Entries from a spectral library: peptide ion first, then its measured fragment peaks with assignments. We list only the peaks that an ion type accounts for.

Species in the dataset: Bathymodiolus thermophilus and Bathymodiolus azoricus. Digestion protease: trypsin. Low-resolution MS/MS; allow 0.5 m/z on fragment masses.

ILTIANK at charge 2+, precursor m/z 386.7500
199.2 337 a2
227.2 313 b2
261.3 21 y2
328.3 24 b3
332.3 28 y3
378.0 704 parent-18^2
445.4 35 y4
546.3 999 y5
547.3 253 y5 13C
Probability: 0.98

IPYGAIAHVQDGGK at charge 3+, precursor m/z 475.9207
211.1 21 b2
261.3 50 y3
412.4 31 b8^2
438.5 999 y13^3
527.0 108 y11^2
583.5 89 b11^2
608.6 394 y12^2
657.1 452 y13^2
Probability: 0.99

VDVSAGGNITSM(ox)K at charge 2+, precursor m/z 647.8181
314.3 132 b3
373.3 143 a4
381.2 235 y3
401.3 77 b4
454.3 141 b5-18
472.3 231 b5
473.3 77 b5 13C
482.2 404 y4
529.3 97 b6
540.9 686 y11^2
638.6 558 parent-18^2
709.4 89 y6
766.4 181 y7
767.4 88 y7 13C
813.5 230 b9
814.5 82 b9 13C
823.4 999 y8
824.4 442 y8 13C
894.4 526 y9
895.4 219 y9 13C
914.4 143 b10
981.4 517 y10
982.5 206 y10 13C
1080.6 92 y11
Probability: 0.99

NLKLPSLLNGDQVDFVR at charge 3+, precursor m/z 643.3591
421.3 349 y3
440.4 448 b8^2
469.4 190 b4
497.6 426 b9^2
525.2 685 y9^2
536.3 745 y4
537.2 280 y4 13C
582.1 254 y10^2
605.7 168 y16^3
635.5 999 y5
697.0 891 b13^2
754.8 586 b14^2
763.4 202 y6
766.6 865 b7
851.1 344 y15^2
877.8 418 b16^2
878.6 443 y7
879.6 521 b8
935.5 904 y8
936.5 349 y8 13C
1049.5 388 y9
1050.5 172 y9 13C
Probability: 0.99